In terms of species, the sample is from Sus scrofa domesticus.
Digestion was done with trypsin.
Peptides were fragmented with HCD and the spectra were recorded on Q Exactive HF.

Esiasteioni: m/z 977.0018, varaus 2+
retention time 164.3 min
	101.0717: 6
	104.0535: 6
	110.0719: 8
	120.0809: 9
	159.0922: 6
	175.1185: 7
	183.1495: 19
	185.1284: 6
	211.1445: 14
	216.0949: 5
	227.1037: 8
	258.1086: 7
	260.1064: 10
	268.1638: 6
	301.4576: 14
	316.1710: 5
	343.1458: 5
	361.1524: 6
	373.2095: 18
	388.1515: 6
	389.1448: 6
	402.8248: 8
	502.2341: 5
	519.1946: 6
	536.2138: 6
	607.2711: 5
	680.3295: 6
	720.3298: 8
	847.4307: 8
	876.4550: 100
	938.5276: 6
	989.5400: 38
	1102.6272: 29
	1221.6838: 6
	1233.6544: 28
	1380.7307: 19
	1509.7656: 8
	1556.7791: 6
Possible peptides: {"LAMQEFMILPVGAETFR": "very strong"}
Chemical formula: C89H141N21O24S2 | Theoretical neutral mass: 1951.9900 Da | Share of listed intensity explained: 72% | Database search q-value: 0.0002 | Source protein: phosphopyruvate hydratase (ENO1, A0A0B8RSY9) | Location: 163-179 | Taxon: Sus scrofa
Peaks accounted for: Imm-Q (101.0717), Imm-M (104.0535), Imm-F (120.0809), y1 (175.1185), internal LP-CO (183.1495), b2 (185.1284), internal LP (211.1445), internal QE (258.1086), internal MQ (260.1064), b3 (316.1710), internal MQE (389.1448), internal MQEF (536.2138), y6 (680.3295), b6 (720.3298), y8 (876.4550), y9 (989.5400), y10 (1102.6272), y11 (1233.6544), y12 (1380.7307), y13 (1509.7656)